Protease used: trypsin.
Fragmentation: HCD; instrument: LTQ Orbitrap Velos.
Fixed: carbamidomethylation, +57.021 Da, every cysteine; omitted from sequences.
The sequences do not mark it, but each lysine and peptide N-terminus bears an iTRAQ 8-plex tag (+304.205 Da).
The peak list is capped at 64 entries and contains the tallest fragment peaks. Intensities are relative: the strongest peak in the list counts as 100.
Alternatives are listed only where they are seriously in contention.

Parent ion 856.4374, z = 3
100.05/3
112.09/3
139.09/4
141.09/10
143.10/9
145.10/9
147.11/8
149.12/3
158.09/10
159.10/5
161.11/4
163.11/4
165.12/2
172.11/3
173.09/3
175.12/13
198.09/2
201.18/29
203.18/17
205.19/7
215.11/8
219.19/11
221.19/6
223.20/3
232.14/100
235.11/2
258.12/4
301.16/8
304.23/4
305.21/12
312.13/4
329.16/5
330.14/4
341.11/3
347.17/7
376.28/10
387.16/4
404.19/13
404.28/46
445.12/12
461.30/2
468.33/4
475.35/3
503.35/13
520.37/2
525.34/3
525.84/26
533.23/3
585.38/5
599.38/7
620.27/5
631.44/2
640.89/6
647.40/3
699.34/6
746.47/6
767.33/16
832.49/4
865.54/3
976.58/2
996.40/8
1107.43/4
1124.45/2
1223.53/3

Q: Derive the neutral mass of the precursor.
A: 2566.290 Da, the result of (m/z minus 1.00728) times 3.

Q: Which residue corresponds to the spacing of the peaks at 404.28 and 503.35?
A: That is a gap of 99.07, so it matches valine (V) (residue mass 99.07).

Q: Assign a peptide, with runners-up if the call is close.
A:
1. VVKDFM(ox)VQGGDFSEGN(deam)GR [0.99]

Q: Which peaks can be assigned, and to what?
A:
175.12  y1
232.14  y2
347.17  y3
404.19  y4
533.23  y5
620.27  y6
767.33  y7
996.40  y10
1124.45  y11
1223.53  y12
404.28  b1
503.35  b2
468.33  b3^2
525.84  b4^2
599.38  b5^2
158.09  y1-17
215.11  y2-17
329.16  y3-18
330.14  y3-17
387.16  y4-17
1107.43  y11-17
376.28  a1
475.35  a2
235.11  internal FS
647.40  internal VKD
112.09  Imm-R-17
305.21  whole tag

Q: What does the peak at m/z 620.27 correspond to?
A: The ion at m/z 620.27 is y6, corresponding to the last 6 residues (SEGNGR), charge 1+.

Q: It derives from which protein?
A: Peptidyl-prolyl cis-trans isomerase G (Ppig, O55035, Rattus norvegicus), residues 68 to 85.

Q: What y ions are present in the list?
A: y1, y2, y3, y4, y5, y6, y7, y10, y11 and y12.